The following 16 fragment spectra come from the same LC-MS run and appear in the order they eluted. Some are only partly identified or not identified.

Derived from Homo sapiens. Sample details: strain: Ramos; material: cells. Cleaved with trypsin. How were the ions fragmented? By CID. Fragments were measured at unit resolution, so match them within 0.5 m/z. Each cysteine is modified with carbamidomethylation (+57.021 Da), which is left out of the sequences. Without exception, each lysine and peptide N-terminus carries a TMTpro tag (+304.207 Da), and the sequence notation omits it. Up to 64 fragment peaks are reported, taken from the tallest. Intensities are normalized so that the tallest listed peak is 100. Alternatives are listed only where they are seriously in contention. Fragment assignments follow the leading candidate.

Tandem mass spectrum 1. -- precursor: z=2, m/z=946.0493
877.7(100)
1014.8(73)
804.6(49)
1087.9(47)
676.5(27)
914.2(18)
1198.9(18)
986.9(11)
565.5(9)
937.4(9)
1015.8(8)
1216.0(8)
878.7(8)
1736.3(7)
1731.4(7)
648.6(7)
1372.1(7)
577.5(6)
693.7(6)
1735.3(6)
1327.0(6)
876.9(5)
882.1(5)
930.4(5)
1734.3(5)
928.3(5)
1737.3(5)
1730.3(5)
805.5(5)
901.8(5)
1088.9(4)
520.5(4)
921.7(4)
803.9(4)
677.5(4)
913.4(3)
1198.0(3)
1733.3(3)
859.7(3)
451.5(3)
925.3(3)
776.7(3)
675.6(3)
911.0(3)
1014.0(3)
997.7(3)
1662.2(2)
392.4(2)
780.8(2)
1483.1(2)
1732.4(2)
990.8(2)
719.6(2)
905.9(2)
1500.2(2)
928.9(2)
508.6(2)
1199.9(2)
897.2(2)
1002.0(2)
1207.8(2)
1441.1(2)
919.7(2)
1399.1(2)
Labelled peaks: none
Leading candidate: none found

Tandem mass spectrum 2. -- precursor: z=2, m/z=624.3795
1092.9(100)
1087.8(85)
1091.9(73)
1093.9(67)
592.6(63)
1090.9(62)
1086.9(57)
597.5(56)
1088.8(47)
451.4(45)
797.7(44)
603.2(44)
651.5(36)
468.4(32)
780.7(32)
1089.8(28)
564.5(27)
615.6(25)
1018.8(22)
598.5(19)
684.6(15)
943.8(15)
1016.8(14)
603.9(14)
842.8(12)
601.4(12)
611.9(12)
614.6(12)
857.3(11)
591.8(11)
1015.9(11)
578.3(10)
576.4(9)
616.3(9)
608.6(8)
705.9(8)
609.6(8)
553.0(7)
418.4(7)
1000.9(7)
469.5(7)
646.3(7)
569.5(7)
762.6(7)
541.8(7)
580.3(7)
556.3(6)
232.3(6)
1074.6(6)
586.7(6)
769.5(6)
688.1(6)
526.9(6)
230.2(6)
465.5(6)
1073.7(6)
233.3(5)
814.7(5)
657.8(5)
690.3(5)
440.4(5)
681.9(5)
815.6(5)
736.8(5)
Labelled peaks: none
Leading candidate: no reliable match

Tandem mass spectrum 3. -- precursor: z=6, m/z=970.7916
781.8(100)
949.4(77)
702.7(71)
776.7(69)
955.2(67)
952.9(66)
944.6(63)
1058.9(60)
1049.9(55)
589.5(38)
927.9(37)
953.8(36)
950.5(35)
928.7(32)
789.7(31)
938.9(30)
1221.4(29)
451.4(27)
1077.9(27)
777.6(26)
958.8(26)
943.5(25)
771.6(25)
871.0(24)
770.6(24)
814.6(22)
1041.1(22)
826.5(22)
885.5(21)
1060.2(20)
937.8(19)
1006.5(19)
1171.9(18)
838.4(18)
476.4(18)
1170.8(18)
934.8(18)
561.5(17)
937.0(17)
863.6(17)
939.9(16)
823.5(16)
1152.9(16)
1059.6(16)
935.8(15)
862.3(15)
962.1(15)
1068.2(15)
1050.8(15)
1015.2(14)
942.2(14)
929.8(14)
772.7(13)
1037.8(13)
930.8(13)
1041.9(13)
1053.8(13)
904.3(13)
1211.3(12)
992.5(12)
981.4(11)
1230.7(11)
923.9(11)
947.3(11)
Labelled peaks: none
Leading candidate: unidentified

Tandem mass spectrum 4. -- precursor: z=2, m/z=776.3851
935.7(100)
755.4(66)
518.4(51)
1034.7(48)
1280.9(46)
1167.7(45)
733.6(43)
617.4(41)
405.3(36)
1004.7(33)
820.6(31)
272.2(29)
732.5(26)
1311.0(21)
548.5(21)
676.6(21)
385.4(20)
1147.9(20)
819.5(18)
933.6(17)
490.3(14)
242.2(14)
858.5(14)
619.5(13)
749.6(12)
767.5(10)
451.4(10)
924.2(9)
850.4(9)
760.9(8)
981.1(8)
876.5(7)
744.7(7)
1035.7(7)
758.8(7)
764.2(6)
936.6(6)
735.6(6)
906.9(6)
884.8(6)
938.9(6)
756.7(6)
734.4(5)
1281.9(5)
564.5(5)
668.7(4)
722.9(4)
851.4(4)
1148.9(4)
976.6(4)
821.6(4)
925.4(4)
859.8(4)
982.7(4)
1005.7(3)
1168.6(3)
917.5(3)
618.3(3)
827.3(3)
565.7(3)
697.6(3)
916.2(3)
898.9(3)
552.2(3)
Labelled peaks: none
Leading candidate: unidentified

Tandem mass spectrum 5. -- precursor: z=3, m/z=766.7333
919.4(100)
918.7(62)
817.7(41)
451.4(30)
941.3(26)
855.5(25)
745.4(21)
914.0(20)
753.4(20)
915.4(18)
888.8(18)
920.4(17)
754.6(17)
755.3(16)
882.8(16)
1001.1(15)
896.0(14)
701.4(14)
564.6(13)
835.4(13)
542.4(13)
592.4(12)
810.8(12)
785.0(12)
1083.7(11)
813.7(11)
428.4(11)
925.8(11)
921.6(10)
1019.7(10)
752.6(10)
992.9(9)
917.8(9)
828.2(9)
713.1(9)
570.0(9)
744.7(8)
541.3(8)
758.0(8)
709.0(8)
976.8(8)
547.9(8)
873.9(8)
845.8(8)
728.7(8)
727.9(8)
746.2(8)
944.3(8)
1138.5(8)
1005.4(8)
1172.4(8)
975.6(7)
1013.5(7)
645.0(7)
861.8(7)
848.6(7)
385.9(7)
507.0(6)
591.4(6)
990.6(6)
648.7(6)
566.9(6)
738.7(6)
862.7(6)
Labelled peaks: none
Leading candidate: no peptide assigned

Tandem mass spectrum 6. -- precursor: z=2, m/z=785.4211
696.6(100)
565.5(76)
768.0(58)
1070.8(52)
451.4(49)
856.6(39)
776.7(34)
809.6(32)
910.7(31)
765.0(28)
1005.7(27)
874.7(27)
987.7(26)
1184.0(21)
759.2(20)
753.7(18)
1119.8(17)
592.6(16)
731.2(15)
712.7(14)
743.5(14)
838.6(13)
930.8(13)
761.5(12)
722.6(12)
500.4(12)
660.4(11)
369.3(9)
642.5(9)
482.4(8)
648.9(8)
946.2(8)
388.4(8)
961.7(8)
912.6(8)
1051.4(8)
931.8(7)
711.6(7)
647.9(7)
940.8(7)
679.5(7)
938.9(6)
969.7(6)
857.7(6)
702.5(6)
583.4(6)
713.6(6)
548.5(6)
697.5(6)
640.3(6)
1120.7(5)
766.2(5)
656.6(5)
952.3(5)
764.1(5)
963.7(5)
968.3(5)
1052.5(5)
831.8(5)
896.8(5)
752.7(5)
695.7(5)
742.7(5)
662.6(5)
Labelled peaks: none
Leading candidate: unidentified

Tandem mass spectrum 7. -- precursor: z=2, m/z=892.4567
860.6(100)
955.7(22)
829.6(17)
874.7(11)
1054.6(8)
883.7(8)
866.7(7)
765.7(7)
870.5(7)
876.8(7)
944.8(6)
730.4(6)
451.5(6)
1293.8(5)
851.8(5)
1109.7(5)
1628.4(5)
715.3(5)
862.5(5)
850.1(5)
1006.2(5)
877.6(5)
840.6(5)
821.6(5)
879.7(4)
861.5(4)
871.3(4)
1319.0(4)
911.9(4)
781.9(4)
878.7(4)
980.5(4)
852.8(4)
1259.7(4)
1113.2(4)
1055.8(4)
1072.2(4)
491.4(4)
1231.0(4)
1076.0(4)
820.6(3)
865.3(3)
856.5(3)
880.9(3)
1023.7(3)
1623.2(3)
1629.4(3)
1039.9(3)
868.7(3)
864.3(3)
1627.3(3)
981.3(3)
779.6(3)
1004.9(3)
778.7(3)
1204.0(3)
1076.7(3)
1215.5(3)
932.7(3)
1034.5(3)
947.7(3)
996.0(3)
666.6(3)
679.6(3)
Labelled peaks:
955.7 b5
829.6 y7
1054.6 b6
730.4 y6
1293.8 y11
840.6 b4
1055.8 b6 M+1
491.4 b1
Leading candidate: WSFDDVPM(ox)TPLR, probability 0.30

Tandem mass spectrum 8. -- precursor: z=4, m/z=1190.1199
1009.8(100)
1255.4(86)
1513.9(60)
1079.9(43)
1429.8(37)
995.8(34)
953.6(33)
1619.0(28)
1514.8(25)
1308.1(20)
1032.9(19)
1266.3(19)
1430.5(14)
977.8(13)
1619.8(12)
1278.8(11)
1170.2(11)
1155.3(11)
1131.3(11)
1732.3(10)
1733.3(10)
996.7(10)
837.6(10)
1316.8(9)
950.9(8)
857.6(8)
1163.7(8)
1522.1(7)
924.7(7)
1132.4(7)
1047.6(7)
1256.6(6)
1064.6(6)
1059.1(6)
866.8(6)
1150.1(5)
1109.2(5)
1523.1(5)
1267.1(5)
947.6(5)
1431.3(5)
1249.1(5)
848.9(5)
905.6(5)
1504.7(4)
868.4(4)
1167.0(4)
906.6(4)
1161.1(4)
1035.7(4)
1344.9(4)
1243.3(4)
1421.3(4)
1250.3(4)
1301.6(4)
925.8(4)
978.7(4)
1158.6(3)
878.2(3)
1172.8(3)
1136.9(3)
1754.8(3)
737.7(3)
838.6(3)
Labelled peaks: none
Leading candidate: no reliable match

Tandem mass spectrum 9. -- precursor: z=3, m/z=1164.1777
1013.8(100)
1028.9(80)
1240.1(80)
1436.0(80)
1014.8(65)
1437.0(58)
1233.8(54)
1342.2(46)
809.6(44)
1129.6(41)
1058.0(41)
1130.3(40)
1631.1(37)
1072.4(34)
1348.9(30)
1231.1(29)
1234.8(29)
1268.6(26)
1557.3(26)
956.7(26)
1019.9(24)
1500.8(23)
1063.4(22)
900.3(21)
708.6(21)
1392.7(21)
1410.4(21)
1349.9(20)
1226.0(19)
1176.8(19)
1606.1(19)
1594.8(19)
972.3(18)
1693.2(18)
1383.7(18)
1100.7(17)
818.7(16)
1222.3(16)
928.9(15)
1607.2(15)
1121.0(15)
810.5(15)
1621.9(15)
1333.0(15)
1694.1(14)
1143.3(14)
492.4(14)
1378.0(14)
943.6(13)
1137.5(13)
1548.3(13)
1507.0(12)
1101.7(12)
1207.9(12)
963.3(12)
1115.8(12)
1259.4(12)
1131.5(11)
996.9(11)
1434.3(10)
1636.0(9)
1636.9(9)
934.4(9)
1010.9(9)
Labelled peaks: none
Leading candidate: no reliable match

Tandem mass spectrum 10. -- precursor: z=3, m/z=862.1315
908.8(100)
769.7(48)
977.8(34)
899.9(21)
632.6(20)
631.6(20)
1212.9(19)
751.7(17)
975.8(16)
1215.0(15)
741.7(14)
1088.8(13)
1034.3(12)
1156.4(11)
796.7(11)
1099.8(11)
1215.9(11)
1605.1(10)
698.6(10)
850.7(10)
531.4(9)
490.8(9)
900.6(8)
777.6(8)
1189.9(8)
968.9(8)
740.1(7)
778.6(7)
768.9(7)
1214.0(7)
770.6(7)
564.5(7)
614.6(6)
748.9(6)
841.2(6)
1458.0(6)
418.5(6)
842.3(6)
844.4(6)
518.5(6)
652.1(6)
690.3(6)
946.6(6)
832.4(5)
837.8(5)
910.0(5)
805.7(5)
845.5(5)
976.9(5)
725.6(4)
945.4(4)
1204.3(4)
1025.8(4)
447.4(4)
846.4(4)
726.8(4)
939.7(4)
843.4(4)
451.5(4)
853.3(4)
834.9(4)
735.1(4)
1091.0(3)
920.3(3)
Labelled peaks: none
Leading candidate: unknown

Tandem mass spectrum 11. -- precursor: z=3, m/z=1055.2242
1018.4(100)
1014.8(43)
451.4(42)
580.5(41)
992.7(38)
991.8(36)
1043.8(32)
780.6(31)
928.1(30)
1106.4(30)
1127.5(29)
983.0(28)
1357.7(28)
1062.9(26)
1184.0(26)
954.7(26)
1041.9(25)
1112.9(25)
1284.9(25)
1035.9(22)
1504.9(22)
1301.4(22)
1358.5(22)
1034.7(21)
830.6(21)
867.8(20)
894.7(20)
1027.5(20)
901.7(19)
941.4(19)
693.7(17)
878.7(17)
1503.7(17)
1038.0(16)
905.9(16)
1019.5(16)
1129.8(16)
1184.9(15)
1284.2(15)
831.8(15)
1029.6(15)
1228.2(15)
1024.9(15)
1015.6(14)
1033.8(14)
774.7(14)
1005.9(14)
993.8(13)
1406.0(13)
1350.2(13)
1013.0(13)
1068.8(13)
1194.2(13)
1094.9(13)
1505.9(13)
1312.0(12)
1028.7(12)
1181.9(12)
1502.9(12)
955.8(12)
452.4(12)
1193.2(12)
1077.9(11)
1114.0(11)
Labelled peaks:
451.4 y1
991.8 b14++
780.6 y4
1035.9 b15++
1181.9 y8
Leading candidate: FVVCDSELSLYHVESTVNSELK, probability 0.65

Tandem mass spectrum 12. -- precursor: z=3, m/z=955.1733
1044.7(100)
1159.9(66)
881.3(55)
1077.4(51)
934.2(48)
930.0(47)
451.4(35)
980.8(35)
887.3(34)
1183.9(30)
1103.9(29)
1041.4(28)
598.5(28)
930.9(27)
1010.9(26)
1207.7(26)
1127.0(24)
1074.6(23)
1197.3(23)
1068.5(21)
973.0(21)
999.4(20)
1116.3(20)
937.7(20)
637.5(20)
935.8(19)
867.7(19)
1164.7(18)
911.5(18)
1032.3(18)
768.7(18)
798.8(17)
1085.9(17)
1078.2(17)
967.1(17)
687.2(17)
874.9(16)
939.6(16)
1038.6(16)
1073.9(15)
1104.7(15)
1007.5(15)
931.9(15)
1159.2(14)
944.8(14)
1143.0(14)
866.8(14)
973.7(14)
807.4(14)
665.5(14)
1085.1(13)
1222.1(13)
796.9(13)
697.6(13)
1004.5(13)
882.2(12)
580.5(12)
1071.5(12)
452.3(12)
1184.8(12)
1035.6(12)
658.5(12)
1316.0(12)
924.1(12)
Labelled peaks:
881.3 b13++
451.4 y1
687.2 b10++
939.6 b6
807.4 b12++
665.5 y3
452.3 y1 M+1
Leading candidate: EAFTDADNFGIQFPLDLDVK, probability 0.65

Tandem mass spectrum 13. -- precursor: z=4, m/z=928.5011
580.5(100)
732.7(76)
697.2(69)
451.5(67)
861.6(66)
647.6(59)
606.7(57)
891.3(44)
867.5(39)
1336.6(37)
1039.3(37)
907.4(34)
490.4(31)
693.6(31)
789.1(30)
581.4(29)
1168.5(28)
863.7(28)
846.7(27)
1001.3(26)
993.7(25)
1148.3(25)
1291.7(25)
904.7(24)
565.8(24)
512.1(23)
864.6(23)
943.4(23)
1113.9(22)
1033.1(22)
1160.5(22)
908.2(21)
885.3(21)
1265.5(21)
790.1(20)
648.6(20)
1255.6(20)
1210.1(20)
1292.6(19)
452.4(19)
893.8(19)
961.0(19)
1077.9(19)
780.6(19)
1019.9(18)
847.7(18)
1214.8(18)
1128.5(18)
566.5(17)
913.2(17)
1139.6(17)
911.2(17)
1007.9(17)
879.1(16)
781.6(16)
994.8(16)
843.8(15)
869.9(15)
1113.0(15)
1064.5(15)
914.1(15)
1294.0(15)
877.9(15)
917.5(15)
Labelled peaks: none
Leading candidate: no reliable match

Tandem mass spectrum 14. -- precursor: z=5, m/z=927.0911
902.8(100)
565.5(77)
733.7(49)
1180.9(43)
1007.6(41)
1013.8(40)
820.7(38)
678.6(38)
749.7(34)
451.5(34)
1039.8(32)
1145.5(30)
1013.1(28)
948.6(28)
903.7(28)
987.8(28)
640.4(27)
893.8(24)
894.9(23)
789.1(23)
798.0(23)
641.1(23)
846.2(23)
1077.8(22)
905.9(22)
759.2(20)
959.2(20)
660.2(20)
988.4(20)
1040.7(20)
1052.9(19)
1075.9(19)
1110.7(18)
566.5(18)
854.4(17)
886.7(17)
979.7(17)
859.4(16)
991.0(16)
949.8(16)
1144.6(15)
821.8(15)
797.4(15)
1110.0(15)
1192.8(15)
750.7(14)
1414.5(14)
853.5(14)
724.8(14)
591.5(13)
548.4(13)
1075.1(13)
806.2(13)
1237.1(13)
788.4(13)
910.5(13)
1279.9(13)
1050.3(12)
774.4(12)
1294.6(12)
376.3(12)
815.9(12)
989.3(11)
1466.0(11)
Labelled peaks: none
Leading candidate: unidentified

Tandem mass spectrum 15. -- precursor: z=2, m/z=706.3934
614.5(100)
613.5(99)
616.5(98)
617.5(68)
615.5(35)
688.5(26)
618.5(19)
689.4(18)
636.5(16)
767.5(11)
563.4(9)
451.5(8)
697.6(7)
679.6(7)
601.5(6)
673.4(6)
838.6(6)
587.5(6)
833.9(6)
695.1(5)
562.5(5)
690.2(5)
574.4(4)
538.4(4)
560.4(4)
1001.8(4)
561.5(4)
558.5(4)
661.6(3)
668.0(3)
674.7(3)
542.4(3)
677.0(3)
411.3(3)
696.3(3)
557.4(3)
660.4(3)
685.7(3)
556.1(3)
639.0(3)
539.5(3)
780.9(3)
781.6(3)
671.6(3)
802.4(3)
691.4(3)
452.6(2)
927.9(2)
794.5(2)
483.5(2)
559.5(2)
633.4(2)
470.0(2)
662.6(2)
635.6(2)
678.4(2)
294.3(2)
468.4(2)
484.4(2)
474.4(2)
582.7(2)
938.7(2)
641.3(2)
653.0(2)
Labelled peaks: none
Leading candidate: unassigned

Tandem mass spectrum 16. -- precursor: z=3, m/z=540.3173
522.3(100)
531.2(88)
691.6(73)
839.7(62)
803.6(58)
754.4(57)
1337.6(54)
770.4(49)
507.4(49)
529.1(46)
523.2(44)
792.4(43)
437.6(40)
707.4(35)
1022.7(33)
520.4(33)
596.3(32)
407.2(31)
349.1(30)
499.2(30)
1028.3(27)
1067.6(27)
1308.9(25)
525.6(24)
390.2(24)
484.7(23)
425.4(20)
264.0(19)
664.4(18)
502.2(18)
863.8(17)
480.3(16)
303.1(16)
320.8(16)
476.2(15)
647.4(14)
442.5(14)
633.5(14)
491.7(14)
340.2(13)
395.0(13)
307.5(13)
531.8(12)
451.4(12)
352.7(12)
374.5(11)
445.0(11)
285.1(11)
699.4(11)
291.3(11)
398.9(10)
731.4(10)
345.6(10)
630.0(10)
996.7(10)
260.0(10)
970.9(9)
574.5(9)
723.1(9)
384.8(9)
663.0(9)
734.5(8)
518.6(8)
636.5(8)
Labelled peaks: none
Leading candidate: none found